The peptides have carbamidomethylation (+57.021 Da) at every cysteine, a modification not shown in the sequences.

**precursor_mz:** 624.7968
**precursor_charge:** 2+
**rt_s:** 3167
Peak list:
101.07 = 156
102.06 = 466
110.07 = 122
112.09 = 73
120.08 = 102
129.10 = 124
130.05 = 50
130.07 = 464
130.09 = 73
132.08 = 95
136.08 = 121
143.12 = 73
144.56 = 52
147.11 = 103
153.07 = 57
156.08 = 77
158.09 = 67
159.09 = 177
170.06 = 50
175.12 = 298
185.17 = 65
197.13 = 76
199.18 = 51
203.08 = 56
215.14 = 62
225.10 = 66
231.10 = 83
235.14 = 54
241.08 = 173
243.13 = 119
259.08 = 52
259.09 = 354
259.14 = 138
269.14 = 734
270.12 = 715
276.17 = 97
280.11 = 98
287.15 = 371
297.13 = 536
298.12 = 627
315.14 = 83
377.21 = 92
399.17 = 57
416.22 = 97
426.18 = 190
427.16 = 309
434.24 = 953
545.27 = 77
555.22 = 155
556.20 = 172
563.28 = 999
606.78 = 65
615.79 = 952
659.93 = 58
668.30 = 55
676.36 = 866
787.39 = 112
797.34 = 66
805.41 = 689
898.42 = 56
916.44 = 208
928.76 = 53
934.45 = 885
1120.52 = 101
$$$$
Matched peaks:
- 175.12: y1+
- 276.17: y2+
- 377.21: y3+
- 434.24: y4+
- 563.28: y5+
- 676.36: y6+
- 805.41: y7+
- 934.45: y8+
- 1120.52: y9+
- 315.14: b2+
- 158.09: y1-NH3+
- 259.14: y2-NH3+
- 416.22: y4-H2O+
- 545.27: y5-H2O+
- 787.39: y7-H2O+
- 916.44: y8-H2O+
- 297.13: b2-H2O+
- 298.12: b2-NH3+
- 426.18: b3-H2O+
- 427.16: b3-NH3+
- 555.22: b4-H2O+
- 556.20: b4-NH3+
- 668.30: b5-H2O+
- 797.34: b6-H2O+
- 101.07: a1+
- 287.15: a2+
- 615.79: prec-H2O++
- 215.14: int(EL-CO)
- 231.10: int(EE-CO)
- 241.08: int(EE-H2O)
- 243.13: int(EL)
- 259.09: int(EE)
- 102.06: immonium E
- 112.09: immonium R-NH3
- 159.09: immonium W
Putative IDs:
#1 QWEELEGTTR, 0.99
PTMs: none
Formula: C53H81N15O20
Monoisotopic mass: 1247.5782 Da
Error: +0.7 ppm
Bond coverage: 9 of 9
Residues whose order the peaks leave open: none

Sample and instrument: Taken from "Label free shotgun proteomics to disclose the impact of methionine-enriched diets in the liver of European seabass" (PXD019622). The material is from Dicentrarchus labrax. Sample details: material: liver; time: 85 days of feeding. Protease: trypsin. The measurements were made on Q Exactive.